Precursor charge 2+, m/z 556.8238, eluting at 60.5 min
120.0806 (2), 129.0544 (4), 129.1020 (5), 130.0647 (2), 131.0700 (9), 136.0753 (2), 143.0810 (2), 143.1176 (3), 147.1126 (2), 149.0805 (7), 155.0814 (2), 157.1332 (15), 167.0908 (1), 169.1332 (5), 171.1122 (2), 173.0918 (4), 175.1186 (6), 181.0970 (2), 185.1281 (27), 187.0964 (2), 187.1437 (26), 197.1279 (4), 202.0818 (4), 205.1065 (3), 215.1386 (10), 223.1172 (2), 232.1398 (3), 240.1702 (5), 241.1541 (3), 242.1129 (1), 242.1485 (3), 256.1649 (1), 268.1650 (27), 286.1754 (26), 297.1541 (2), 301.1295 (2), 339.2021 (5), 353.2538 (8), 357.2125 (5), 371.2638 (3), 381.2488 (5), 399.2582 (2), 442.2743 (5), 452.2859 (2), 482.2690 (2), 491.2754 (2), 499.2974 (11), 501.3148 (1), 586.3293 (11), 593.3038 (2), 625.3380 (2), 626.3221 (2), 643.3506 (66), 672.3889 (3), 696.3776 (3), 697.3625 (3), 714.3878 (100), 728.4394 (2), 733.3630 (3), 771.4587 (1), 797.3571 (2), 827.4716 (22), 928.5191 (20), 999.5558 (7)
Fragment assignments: int LG-CO = 143.1176; int GP = 155.0814; a2+ = 157.1332; int LG = 171.1122; int AT = 173.0918; y1+ = 175.1186; b2+ = 185.1281; int TI-CO = 187.1437; int TI-H2O = 197.1279; int GSG = 202.0818; int TI = 215.1386; y2+ = 232.1398; int SGP = 242.1129; int IAG = 242.1485; b3-H2O+ = 268.1650; b3+ = 286.1754; int ATIA = 357.2125; a4+ = 371.2638; b4-H2O+ = 381.2488; b4+ = 399.2582; y4+ = 442.2743; b5-H2O+ = 452.2859; y5-NH3+ = 482.2690; y11-H2O++ = 491.2754; y5+ = 499.2974; y6+ = 586.3293; y7-H2O+ = 625.3380; y7-NH3+ = 626.3221; y7+ = 643.3506; y8-H2O+ = 696.3776; y8-NH3+ = 697.3625; y8+ = 714.3878; y9+ = 827.4716; y10+ = 928.5191; y11+ = 999.5558
Best hit: LATIAGSGPLGR
Estimated probability: 0.99
Other contenders: none close
Chemical formula: C48H85N15O15
Calculated mass: 1111.6350 Da
Share of listed intensity explained: 83%
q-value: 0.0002
Residues whose order the peaks leave open: P9-L10

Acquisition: In terms of species, the sample is from Marchantia polymorpha. Digestion: trypsin. Spectra were recorded on Orbitrap Exploris 480 using HCD fragmentation.